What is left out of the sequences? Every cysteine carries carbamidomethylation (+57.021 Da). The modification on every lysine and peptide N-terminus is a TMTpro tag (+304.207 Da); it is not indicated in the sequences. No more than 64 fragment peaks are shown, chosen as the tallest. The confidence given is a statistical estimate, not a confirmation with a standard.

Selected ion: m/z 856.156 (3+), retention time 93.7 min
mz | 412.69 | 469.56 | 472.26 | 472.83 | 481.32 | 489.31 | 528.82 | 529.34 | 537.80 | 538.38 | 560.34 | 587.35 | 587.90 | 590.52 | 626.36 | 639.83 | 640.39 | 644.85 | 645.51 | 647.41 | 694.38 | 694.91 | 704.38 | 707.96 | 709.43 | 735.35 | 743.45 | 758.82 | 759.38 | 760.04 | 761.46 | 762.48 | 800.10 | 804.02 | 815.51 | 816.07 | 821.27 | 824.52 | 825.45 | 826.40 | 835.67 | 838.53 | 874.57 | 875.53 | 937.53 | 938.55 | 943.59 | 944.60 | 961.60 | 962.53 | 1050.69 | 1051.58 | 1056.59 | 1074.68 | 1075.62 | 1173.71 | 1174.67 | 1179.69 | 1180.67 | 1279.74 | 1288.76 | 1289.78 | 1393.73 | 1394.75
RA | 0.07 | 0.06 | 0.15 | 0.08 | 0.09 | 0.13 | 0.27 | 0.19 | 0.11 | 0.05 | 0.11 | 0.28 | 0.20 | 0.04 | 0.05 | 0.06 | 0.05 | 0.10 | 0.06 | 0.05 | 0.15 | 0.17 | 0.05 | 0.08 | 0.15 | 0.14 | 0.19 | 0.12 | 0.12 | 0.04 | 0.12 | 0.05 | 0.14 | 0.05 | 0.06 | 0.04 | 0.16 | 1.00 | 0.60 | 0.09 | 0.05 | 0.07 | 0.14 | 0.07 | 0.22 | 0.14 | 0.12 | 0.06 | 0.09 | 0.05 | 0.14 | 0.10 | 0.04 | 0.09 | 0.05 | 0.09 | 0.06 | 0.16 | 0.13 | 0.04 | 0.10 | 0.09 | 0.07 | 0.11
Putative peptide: ALASGGLSLVDVELLPTHGGSIR
Conf.: 99%
Alternatives: n/a
Modifications: only the fixed ones
Elemental formula: C107[13C]7H193N29[15N]2O35
Explained intensity: 67%
Bond coverage: 15 of 22
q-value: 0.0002
From protein: Methyltransferase, putative (KY5_0156c, A0A291Q106)
Position in protein: 232-254
Protein's organism: Streptomyces formicae
Residues the ladder does not order: A1-A3, P16-T17, G19-R23
Fragment assignments: y5 = 489.31 | y6 = 626.36 | y8 = 824.52 | y8++ = 412.69 | y9 = 937.53 | y10 = 1050.69 | y11 = 1179.69 | y11++ = 590.52 | y12++ = 639.83 | y13 = 1393.73 | b3 = 560.34 | b4 = 647.41 | b5 = 704.38 | b6 = 761.46 | b7 = 874.57 | b8 = 961.60 | b8++ = 481.32 | b9 = 1074.68 | b10 = 1173.71 | b11 = 1288.76 | b11++ = 644.85 | b12++ = 694.91 | b13++ = 759.38 | b14++ = 815.51 | y5-NH3 = 472.26 | y7-H2O = 709.43 | b6-H2O = 743.45 | b8-H2O = 943.59 | b9-H2O = 1056.59 | b6 isotope = 762.48 | y8 isotope = 825.45 | b7 isotope = 875.53 | y9 isotope = 938.55 | b8-H2O isotope = 944.60 | b8 isotope = 962.53 | y10 isotope = 1051.58 | b9 isotope = 1075.62 | b10 isotope = 1174.67 | y11 isotope = 1180.67 | b11 isotope = 1289.78

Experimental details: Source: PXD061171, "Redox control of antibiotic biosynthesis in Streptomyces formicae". The origin of the sample is Streptomyces formicae. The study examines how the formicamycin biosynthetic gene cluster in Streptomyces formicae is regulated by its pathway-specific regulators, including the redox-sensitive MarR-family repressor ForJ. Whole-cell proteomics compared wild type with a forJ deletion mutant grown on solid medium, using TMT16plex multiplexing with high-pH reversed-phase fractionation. The proteins were cleaved with trypsin. Fragmentation: CID; instrument: Orbitrap Eclipse. Fragment m/z values are accurate only to about 0.5.